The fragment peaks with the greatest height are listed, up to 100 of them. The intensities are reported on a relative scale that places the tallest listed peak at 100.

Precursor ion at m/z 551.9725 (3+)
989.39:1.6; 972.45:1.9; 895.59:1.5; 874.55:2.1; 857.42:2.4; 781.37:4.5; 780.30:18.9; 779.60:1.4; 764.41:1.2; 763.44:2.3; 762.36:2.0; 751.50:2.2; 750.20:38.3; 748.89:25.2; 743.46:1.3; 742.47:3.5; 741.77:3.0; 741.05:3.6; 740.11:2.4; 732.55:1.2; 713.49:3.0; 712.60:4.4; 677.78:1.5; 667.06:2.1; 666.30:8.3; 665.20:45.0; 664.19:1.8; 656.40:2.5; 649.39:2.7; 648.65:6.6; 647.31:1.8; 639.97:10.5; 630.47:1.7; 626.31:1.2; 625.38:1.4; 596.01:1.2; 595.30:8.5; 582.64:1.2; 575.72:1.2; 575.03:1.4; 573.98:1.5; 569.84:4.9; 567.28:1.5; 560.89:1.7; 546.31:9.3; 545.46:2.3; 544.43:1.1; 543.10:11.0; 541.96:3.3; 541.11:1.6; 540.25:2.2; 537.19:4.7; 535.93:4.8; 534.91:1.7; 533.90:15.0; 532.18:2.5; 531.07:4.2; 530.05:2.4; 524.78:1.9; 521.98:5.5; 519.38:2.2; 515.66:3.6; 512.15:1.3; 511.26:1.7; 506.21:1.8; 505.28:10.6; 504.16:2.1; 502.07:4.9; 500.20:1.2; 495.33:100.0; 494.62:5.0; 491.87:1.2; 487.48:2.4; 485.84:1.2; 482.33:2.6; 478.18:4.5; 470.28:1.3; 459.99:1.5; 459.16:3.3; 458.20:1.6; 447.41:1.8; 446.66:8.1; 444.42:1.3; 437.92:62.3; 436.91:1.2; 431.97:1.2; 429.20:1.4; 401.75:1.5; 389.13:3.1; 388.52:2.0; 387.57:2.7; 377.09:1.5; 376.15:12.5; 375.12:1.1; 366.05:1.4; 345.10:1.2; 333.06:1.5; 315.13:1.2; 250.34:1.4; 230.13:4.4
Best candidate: [+229.1629]-IRIFDDC[+57.0215]EK[+229.1629], probability 0.99
Precursor error: -0.3 ppm; Matched intensity: 52%; Bonds covered: 5 of 8; Protein match: tRNA-dihydrouridine(16/17) synthase [NAD(P)(+)] (DUS1, P53759); Neutral mass: 1652.896 Da; Stretches of unproven order: R2-D5
What each peak is: b6++ at 495.33, b5++ or y8+++ at 437.92, y3+ at 665.20, y4+ at 780.30, y1+ at 376.15, y2+ at 505.28, b8++ at 639.97, p-H2O+++ at 546.31, b3-NH3+ at 595.30, y3+ iso1 at 666.30, y4+ iso1 at 781.37, b2-NH3+ at 482.33, y8++ at 656.40, b5+ at 874.55, y2+ iso1 at 506.21, y1+ iso1 at 377.09

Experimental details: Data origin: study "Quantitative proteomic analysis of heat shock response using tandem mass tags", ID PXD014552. The sample originates from Saccharomyces cerevisiae. Recorded for this sample: run type: fraction series; method: TMT 2-plex, multinotch SPS-MS3, Orbitrap Fusion; fraction: super-fraction 10. The fragment scans are low resolution (about ±0.5 m/z).